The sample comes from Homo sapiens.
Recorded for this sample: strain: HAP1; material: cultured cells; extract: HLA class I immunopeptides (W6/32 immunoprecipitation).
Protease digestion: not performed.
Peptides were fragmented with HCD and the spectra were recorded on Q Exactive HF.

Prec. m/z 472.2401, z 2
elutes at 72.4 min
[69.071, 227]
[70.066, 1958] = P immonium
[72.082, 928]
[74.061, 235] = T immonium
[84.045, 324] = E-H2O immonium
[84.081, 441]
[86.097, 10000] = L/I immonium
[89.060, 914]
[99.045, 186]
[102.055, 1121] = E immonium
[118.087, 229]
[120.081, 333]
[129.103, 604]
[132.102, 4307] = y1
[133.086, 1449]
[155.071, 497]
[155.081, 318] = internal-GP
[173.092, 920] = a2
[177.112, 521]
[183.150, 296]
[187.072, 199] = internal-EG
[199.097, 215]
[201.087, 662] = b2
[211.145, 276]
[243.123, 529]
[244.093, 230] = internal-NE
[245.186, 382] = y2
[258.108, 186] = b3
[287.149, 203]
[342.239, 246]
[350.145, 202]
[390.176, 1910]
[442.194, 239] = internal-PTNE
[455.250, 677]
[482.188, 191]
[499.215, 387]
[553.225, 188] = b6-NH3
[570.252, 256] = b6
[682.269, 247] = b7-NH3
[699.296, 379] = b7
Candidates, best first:
1. AEGPTNEIL | 85%
Formula: C40H66N10O16
Theoretical neutral mass: 942.4658 Da
Explained intensity: 66%
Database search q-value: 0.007
From protein: Thrombospondin type-1 domain-containing protein 4 (THSD4, Q6ZMP0)
Residues: 500-508
Taxon: Homo sapiens
Precursor neutral mass: 942.466 Da
Residues whose order the peaks leave open: A1-E2, P4-N6